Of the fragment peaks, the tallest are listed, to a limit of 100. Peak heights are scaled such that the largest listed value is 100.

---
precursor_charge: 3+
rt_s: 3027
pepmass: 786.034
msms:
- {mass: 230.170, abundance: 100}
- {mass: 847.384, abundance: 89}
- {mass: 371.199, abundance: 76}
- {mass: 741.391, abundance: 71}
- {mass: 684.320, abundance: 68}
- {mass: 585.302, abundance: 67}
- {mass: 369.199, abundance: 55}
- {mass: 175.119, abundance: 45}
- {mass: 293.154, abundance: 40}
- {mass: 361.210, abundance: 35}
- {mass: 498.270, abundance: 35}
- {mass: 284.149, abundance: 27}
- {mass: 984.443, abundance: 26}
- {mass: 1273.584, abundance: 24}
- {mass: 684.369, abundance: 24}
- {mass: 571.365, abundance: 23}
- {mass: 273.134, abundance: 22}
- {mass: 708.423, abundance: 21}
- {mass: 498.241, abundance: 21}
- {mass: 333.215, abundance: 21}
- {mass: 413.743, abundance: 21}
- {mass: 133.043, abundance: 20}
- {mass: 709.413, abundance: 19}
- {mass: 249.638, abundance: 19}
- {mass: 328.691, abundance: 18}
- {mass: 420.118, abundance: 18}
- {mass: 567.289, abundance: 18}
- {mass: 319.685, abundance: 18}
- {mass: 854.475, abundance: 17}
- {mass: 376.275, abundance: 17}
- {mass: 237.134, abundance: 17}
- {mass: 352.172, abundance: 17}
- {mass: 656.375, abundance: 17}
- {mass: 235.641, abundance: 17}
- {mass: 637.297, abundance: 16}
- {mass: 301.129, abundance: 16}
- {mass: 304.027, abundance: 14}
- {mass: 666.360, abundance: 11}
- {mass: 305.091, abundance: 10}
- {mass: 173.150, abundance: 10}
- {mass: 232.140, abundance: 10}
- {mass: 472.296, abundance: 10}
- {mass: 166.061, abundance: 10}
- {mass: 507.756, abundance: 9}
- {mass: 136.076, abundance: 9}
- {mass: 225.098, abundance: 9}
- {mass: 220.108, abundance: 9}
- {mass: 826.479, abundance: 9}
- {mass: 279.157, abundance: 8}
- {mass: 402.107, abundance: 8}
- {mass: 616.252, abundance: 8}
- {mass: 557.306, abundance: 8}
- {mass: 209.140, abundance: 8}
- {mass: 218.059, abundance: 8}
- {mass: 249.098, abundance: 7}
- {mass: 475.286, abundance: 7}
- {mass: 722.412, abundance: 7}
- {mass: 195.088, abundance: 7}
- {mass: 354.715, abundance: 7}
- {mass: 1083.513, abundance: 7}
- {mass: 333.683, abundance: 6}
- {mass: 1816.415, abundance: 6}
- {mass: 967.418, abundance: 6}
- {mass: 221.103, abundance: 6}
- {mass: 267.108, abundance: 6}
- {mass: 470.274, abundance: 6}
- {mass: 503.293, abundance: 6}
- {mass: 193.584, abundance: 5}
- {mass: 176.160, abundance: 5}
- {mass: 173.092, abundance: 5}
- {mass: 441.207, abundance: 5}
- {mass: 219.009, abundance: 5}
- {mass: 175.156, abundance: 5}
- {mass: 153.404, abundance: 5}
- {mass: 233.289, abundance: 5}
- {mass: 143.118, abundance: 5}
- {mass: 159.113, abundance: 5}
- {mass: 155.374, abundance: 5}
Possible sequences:
- (+229.16)-MHSVGIC(+57.02)GSDVHYWEHGR: confident, 99%
Chemical formula: C99[13C]4H151N30[15N]O29S2
Calculated monoisotopic mass: 2355.0840 Da
Bond coverage: 15 of 17
Protein: Sorbitol dehydrogenase (Sord, Q64442)
Species: Mus musculus
Peak annotations: 230.17 is whole tag, 847.38 is y6, 371.20 is b5^2, 741.39 is b5, 684.32 is y5, 585.30 is b3, 369.20 is y3, 175.12 is y1, 293.15 is b3^2, 361.21 is b1, 498.27 is b2, 284.15 is b3-H2O^2, 984.44 is y7, 1273.58 is b10, 684.37 is b4, 273.13 is int HY-CO, 498.24 is y4, 333.22 is a1, 133.04 is C(cam) immonium, 249.64 is b2^2, 420.12 is int C(+57.02)GSD, 567.29 is b3-H2O, 854.48 is b6, 237.13 is int VH, 352.17 is y3-NH3, 656.38 is a4, 637.30 is b10^2, 301.13 is int HY, 666.36 is b4-H2O, 305.09 is int C(+57.02)GS, 232.14 is y2, 507.76 is b7^2, 136.08 is Y immonium, 225.10 is int HS, 826.48 is a6, 616.25 is int HYWE, 557.31 is a3, 209.14 is int VH-CO, 218.06 is int C(+57.02)G, 249.10 is int EH-H2O, 195.09 is int HG, 1083.51 is y8, 333.68 is b4-H2O^2, 967.42 is y7-NH3, 267.11 is int EH, 470.27 is a2

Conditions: Source species: Mus musculus. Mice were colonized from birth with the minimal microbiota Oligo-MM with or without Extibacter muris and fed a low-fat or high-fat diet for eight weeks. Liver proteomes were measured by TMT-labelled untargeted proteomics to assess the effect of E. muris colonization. The sample: material: liver. The proteins were cleaved with trypsin. The experiment used Q Exactive HF as its mass spectrometer.